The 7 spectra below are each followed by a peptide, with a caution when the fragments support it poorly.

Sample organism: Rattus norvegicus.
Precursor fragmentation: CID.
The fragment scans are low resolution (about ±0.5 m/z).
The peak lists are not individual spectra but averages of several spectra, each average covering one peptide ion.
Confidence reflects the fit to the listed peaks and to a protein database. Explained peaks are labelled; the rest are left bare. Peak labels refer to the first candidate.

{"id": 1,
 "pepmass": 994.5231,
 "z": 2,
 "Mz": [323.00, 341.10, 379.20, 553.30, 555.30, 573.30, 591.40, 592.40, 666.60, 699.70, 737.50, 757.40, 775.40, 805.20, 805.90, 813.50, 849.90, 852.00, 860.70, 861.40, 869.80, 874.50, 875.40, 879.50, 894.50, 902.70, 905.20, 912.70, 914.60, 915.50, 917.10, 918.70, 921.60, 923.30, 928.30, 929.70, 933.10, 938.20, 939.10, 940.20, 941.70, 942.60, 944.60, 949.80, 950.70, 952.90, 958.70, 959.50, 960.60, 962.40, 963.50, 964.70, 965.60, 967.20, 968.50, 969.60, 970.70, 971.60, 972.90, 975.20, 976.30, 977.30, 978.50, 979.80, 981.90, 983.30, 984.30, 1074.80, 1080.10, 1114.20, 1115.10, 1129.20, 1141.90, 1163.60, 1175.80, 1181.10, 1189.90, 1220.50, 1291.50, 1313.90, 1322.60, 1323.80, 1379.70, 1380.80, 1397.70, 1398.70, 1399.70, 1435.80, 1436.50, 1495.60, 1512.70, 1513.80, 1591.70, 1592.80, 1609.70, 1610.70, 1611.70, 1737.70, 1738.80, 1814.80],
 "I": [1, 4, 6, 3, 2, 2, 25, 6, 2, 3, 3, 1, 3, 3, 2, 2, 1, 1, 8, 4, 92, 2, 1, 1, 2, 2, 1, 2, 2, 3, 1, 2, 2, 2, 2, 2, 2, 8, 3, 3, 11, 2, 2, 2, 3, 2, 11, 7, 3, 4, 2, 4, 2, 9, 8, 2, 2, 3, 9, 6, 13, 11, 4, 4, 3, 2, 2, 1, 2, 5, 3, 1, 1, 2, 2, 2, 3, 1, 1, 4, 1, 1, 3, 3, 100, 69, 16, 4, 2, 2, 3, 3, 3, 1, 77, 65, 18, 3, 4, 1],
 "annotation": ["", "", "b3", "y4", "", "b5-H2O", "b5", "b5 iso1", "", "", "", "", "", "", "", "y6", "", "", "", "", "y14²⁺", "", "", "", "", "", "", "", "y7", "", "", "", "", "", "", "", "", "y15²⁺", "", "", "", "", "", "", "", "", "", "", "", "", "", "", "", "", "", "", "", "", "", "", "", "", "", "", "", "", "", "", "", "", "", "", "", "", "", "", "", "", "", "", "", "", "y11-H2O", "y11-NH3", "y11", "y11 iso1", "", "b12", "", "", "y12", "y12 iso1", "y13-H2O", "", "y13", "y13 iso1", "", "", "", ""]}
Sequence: IHKPDPWLSTFLSQYR
Probability correct: 99%

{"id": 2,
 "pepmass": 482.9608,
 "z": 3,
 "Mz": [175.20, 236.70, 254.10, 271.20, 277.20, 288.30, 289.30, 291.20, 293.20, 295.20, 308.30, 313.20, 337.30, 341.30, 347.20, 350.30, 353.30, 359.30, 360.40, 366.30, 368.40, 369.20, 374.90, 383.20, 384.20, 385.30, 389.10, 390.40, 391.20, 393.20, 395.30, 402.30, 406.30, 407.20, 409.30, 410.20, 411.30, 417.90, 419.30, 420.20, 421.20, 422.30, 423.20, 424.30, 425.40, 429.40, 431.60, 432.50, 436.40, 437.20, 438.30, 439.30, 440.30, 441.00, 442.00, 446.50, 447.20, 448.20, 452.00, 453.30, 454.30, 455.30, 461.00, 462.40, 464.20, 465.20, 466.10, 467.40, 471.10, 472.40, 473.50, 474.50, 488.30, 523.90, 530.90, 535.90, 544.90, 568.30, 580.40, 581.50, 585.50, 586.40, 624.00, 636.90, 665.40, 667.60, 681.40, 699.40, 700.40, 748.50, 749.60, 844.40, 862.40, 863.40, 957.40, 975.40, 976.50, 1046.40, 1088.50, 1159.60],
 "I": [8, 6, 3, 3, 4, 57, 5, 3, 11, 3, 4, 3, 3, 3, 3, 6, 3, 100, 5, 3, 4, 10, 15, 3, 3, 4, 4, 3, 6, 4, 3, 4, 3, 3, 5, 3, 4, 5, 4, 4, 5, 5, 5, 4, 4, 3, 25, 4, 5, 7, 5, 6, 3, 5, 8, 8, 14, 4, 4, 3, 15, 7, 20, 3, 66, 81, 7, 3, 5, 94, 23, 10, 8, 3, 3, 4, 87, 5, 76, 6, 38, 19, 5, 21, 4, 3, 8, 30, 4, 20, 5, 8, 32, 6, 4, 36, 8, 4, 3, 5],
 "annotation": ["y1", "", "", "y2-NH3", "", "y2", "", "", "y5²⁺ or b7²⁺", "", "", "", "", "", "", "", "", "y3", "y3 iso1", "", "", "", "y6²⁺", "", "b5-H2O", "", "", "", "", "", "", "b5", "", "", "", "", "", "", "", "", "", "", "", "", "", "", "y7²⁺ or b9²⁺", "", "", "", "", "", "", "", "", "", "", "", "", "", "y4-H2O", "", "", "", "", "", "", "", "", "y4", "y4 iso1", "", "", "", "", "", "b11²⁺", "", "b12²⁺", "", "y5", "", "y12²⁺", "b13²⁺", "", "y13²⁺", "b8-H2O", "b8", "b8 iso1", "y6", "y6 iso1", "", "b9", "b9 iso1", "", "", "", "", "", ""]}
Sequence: ISGGSLALYLLALR
Probability correct: 99%

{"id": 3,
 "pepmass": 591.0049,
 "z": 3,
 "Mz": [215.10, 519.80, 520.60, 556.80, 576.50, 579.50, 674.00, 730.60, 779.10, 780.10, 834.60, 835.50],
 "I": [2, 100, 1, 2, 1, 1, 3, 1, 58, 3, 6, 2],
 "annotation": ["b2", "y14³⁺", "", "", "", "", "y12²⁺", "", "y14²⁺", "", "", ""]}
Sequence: LTPIGYVPKEDALNLK
Probability correct: 60%
Other possibilities: anything else (40%)

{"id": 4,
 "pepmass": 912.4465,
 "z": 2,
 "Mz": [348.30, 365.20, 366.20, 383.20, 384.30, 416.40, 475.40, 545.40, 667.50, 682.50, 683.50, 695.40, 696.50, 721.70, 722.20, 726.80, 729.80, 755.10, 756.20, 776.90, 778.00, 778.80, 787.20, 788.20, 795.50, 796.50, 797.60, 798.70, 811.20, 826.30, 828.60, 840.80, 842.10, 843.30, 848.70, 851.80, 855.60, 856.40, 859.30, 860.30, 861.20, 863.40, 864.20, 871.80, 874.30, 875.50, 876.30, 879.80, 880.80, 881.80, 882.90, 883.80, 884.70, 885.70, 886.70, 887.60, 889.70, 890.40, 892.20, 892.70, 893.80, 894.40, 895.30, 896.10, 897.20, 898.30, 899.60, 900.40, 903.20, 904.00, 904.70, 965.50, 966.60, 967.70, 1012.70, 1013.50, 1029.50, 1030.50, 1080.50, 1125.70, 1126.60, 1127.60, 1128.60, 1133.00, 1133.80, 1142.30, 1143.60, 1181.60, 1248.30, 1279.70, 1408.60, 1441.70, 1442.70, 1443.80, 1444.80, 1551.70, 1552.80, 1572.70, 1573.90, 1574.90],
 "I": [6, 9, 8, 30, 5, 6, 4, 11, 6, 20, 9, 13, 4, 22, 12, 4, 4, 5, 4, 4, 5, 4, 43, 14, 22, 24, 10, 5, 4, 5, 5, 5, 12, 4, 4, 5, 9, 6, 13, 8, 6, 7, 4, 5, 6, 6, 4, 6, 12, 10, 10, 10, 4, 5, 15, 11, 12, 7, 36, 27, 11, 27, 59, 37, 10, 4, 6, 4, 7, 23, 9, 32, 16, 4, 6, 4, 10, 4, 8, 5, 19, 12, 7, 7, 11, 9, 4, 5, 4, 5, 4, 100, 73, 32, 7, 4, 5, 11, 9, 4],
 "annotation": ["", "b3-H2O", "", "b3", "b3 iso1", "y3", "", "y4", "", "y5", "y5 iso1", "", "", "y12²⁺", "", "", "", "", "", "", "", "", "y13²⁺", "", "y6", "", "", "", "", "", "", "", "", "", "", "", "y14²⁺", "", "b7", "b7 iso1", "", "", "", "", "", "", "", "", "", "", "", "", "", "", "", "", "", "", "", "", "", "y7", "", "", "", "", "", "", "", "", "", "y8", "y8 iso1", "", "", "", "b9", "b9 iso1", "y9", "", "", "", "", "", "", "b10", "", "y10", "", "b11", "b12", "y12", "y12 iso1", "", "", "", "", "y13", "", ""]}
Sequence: NHMPYTDAVLHEIQR
Probability correct: 99%

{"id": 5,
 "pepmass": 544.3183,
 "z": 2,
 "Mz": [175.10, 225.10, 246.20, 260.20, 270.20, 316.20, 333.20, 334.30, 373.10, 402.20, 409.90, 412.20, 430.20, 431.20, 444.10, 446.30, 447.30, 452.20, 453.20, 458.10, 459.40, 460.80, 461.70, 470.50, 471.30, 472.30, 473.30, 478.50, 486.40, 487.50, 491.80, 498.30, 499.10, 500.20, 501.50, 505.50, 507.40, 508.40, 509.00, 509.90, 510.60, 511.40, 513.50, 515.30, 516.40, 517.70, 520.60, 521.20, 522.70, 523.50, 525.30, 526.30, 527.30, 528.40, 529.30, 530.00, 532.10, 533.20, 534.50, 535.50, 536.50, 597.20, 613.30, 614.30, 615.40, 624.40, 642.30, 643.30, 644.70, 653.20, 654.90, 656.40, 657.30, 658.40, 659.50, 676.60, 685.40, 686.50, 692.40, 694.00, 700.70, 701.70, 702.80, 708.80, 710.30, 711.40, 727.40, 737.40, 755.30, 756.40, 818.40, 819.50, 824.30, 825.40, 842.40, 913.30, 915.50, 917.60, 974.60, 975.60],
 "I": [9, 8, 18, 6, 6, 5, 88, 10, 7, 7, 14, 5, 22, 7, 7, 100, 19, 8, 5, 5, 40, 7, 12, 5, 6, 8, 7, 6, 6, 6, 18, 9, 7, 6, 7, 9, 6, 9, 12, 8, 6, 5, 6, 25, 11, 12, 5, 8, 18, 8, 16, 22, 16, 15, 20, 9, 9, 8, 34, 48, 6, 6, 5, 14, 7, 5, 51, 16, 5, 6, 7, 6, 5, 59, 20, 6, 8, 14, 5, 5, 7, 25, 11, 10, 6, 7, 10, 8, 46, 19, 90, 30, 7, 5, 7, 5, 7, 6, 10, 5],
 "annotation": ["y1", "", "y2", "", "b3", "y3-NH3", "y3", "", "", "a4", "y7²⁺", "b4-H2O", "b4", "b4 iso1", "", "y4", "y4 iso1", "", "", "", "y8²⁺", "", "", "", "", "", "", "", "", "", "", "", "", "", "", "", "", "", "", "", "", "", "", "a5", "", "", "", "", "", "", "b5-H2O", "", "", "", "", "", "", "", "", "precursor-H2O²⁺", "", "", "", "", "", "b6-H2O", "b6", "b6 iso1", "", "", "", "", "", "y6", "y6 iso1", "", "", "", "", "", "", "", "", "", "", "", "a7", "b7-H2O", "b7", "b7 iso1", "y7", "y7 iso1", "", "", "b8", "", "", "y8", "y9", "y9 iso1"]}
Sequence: LGVC[Carbamidomethyl]LVLSAR
Probability correct: 99%

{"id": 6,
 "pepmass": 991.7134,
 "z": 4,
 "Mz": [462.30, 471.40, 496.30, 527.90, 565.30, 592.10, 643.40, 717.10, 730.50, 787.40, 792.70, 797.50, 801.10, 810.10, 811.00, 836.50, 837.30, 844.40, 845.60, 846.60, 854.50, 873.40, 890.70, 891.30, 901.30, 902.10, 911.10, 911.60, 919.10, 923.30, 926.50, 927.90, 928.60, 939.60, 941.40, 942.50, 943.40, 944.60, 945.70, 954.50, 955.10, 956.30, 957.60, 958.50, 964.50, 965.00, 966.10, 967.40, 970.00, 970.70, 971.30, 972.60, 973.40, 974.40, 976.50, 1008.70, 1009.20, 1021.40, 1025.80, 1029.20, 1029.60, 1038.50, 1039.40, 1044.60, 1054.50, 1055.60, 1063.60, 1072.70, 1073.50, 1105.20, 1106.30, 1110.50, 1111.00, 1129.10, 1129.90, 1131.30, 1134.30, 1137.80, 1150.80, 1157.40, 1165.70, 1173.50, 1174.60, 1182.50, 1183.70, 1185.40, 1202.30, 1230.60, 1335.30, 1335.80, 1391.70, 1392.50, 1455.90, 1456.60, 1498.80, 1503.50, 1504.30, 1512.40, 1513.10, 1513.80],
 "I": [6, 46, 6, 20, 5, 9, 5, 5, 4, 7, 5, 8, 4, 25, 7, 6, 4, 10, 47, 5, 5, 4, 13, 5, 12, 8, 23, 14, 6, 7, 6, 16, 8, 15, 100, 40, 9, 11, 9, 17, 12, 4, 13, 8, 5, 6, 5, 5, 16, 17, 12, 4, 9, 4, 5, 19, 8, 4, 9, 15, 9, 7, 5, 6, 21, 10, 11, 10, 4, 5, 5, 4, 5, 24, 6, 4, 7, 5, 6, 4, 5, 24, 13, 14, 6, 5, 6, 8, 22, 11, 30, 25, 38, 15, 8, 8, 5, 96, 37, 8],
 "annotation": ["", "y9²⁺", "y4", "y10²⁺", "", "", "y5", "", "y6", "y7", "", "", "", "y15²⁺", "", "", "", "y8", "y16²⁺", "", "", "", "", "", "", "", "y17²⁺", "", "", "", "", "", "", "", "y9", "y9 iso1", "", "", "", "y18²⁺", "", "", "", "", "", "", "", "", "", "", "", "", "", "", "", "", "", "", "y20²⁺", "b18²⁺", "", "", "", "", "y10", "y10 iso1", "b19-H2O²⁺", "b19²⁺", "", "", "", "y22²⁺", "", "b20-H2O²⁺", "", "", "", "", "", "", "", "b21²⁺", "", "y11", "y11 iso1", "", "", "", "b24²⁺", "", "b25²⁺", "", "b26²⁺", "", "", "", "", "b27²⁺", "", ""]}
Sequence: LDVDTSWQC[Carbamidomethyl]LEYYAGLAASMAGEHIQLPGGSFGYTR
Probability correct: 99%

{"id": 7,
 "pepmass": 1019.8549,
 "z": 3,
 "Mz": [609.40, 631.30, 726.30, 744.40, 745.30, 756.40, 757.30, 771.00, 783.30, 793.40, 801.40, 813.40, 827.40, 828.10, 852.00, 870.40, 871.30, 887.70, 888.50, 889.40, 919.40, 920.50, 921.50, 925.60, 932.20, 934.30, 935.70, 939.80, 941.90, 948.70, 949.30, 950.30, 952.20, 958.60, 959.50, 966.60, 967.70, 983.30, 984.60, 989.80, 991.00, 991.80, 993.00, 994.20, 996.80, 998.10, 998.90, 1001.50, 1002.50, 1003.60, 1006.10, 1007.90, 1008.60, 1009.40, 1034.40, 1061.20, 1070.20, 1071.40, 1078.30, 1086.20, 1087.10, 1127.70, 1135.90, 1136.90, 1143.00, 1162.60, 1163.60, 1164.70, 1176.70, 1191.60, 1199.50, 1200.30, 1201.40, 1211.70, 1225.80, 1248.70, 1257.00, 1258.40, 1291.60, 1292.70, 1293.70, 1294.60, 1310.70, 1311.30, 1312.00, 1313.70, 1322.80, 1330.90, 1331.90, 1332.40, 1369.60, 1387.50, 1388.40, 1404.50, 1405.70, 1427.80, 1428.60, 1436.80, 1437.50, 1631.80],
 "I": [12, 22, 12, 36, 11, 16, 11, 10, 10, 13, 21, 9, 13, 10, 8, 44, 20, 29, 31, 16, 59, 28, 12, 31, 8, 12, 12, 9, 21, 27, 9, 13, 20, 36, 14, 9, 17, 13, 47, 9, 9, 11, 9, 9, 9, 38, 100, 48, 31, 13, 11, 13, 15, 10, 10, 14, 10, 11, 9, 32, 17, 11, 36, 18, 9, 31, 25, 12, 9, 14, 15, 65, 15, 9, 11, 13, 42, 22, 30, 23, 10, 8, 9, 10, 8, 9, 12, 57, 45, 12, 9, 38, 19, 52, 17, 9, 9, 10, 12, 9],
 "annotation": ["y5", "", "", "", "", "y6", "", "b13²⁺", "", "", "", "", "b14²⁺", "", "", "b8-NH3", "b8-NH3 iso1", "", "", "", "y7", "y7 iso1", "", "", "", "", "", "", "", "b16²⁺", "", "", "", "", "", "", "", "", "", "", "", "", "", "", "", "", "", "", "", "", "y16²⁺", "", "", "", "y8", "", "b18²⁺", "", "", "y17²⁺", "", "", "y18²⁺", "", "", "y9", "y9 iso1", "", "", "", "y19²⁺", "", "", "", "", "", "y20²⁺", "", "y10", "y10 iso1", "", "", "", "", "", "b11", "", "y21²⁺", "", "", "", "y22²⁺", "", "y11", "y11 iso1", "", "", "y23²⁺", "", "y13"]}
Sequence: GQVLFDKVC[Carbamidomethyl]EHLNLLEKDYFGLTYR
Probability correct: 99%